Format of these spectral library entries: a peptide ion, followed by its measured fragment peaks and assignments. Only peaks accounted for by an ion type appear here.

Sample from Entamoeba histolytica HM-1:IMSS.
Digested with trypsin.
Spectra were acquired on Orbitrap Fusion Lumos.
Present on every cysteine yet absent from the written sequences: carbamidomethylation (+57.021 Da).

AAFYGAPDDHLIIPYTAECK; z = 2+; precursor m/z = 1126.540
#1 261.123 | 39 (int. PY)
#2 289.132 | 43 (y2-H2O)
#3 290.150 | 154 (b3)
#4 307.143 | 347 (y2)
#5 362.170 | 32 (int. PYT)
#6 368.161 | 44 (int. FYG)
#7 389.181 | 34 (int. YGAP)
#8 418.174 | 83 (y3-H2O)
#9 436.186 | 107 (y3)
#10 465.172 | 59 (int. PDDH)
#11 482.239 | 65 (a5)
#12 507.223 | 123 (y4)
#13 510.235 | 78 (b5)
#14 553.276 | 62 (a6)
#15 562.251 | 80 (int. PYTAE)
#16 578.257 | 108 (int. PDDHL)
#17 581.270 | 67 (b6)
#18 608.269 | 140 (y5)
#19 691.340 | 167 (int. PDDHLI)
#20 722.279 | 44 (int. PYTAEC)
#21 771.330 | 40 (y6)
#22 836.407 | 131 (y14 2+)
#23 850.378 | 70 (y7-H2O)
#24 868.386 | 999 (y7)
#25 900.427 | 32 (y16 2+)
#26 981.469 | 251 (y8)
#27 1017.438 | 42 (a10)
#28 1045.436 | 107 (b10)
#29 1094.553 | 146 (y9)
#30 1130.526 | 74 (a11)
#31 1158.519 | 214 (b11)
#32 1207.639 | 73 (y10)
#33 1243.605 | 61 (a12)
#34 1271.604 | 319 (b12)
#35 1344.700 | 67 (y11)
#36 1356.685 | 37 (a13)
#37 1384.687 | 372 (b13)
#38 1459.712 | 38 (y12)
#39 1671.805 | 204 (y14)
#40 1799.863 | 59 (y16)
#41 1945.925 | 34 (b18)
#42 1946.934 | 52 (b18 M+1)
P(correct): 99%

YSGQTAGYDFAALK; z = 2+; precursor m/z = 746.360
#1 223.108 | 670 (a2)
#2 233.092 | 122 (b2-H2O)
#3 251.103 | 483 (b2)
#4 260.197 | 223 (y2)
#5 273.120 | 287 (int. SGQ)
#6 287.135 | 96 (int. GQT)
#7 290.114 | 152 (b3-H2O)
#8 331.233 | 272 (y3)
#9 374.167 | 103 (int. SGQT)
#10 402.270 | 130 (y4)
#11 436.184 | 104 (b4)
#12 549.340 | 344 (y5)
#13 664.369 | 250 (y6)
#14 827.427 | 186 (y7)
#15 884.453 | 999 (y8)
#16 955.487 | 807 (y9)
#17 1056.534 | 893 (y10)
#18 1224.594 | 101 (y12-NH3)
#19 1241.611 | 355 (y12)
P(correct): 99%

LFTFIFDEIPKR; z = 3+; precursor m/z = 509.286
#1 175.119 | 229 (y1)
#2 200.637 | 49 (y3 2+)
#3 221.128 | 701 (int. FT-CO)
#4 226.155 | 47 (int. PK)
#5 231.113 | 75 (int. FT-H2O)
#6 233.165 | 920 (a2)
#7 235.107 | 28 (int. FD-CO)
#8 245.077 | 23 (int. DE)
#9 249.123 | 525 (int. FT)
#10 257.180 | 32 (y4 2+)
#11 261.160 | 264 (b2)
#12 263.103 | 56 (int. FD)
#13 344.197 | 55 (b3-H2O)
#14 362.208 | 133 (b3)
#15 376.188 | 35 (int. IFD)
#16 378.180 | 110 (int. FTF-H2O)
#17 379.211 | 20 (y6 2+)
#18 383.242 | 89 (y3-NH3)
#19 392.146 | 67 (int. FDE)
#20 396.192 | 41 (int. FTF)
#21 400.267 | 491 (y3)
#22 452.750 | 131 (y7 2+)
#23 491.266 | 26 (b4-H2O)
#24 505.229 | 35 (int. IFDE)
#25 513.350 | 182 (y4)
#26 582.821 | 27 (y9 2+)
#27 624.381 | 30 (y5-H2O)
#28 633.352 | 27 (y10 2+)
#29 642.393 | 279 (y5)
#30 697.876 | 24 (y11-H2O 2+)
#31 757.419 | 465 (y6)
#32 886.474 | 28 (y7-H2O)
#33 887.465 | 23 (y7-NH3)
#34 904.487 | 999 (y7)
#35 995.485 | 26 (b8-H2O)
#36 1000.552 | 21 (y8-NH3)
#37 1017.571 | 418 (y8)
#38 1164.637 | 73 (y9)
P(correct): 99%